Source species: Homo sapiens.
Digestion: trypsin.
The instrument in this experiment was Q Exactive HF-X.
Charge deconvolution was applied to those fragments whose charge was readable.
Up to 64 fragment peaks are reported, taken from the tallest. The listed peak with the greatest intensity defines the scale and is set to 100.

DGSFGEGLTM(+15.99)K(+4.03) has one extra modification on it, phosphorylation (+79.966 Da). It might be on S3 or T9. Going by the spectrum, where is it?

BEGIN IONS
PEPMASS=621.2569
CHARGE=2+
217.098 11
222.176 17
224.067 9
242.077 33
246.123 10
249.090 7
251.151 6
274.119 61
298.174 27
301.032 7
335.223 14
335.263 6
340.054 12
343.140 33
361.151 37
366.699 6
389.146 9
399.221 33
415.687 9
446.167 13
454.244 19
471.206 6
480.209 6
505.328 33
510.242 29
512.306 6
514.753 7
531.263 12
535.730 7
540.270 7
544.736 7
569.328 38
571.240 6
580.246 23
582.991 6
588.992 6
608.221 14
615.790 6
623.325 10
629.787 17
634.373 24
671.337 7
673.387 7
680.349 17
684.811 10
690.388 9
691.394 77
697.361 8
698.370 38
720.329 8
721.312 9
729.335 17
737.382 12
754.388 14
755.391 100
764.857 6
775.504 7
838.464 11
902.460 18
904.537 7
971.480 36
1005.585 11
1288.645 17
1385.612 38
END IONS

y5+ at 569.328, y6+ at 698.370 and y7+ at 755.391 will fit S3 but will not fit T9. So it is S3: DGS(+79.97)FGEGLTM(+15.99)K(+4.03).

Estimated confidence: almost certain, 99%
Fragment assignments: b3-H3PO4+ at 242.077, y2+ at 298.174, y3-CH4SO+ at 335.223, b3+ at 340.054, b4-H3PO4+ at 389.146, y3+ at 399.221, b5-H3PO4+ at 446.167, y5-CH4SO+ at 505.328, y4+ at 512.306, y10-H3PO4++ at 514.753, y5+ at 569.328, y6-CH4SO+ at 634.373, y7-CH4SO+ at 691.394, y6+ at 698.370, y7-H2O+ at 737.382, y7+ at 755.391, y8-CH4SO+ at 838.464, y8+ at 902.460, y9-H3PO4+ at 971.480